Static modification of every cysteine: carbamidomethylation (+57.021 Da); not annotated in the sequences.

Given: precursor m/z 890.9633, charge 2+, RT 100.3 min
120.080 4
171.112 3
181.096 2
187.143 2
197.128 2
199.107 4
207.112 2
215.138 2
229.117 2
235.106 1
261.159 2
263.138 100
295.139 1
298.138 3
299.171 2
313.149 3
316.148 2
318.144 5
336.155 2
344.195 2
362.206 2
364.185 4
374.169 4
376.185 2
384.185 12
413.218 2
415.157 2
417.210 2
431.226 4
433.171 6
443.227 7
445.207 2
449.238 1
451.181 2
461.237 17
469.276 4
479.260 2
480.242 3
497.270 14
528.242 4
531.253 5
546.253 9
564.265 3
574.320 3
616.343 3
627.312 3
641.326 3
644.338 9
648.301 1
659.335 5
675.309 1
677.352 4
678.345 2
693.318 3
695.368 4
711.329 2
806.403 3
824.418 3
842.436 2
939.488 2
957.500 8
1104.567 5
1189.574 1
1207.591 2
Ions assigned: 263.138 y2+ +PF, 364.185 y3+ +T, 461.237 y4+ +P, 574.320 y5+ +L, 957.500 y9+, 1104.567 y10+ +F, 229.117 b2+ +LD, 316.148 b3+ +S, 564.265 b5+ +FT, 677.352 b6+ +I, 824.418 b7+ +F, 1207.591 b11+, 443.227 y4-H2O+, 842.436 y8-H2O+, 939.488 y9-H2O+, 298.138 b3-H2O+, 445.207 b4-H2O+, 546.253 b5-H2O+, 659.335 b6-H2O+, 806.403 b7-H2O+, 1189.574 b11-H2O+, 171.112 int PT-CO, 181.096 int PT-H2O, 187.143 int TI-CO, 197.128 int TI-H2O, 199.107 int PT, 207.112 int SF-CO, 215.138 int TI, 235.106 int SF, 261.159 int IF, 295.139 int PTN-H2O, 299.171 int NAL, 313.149 int PTN, 318.144 int SFT-H2O, 336.155 int SFT, 344.195 int FTI-H2O, 362.206 int FTI, 384.185 int PTNA, 449.238 int SFTI, 451.181 int DSFT, 497.270 int PTNAL, 120.080 Imm-F
Match: LDSFTIFPTNALPTPF (99%)
PTMs: none | Matched intensity: 78% | Bonds covered: 9 of 15 | Protein: Peroxidase (AXG93_1847s1520, A0A176VGG8) | Position in protein: 178-193 | Protein's organism: Marchantia polymorpha | Neutral mass: 1779.912 Da | Peptide ends: one end was not made by the enzyme

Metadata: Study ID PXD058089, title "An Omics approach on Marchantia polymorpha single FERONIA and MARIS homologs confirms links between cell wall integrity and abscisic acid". The sample was obtained from Marchantia polymorpha. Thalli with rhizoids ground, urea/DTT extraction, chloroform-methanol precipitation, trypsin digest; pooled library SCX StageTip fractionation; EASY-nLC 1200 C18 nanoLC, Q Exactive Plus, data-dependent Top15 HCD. Recorded for this sample: run type: fraction series; material: thallus with rhizoids; pooled conditions: Tak-1, Tak-2, Mpfer-1, Mpmri-1; extract: strong cation exchange fractionation; fraction: SCX fraction 5. Protease for the digest: trypsin. How were the spectra acquired? On Q Exactive Plus, using HCD.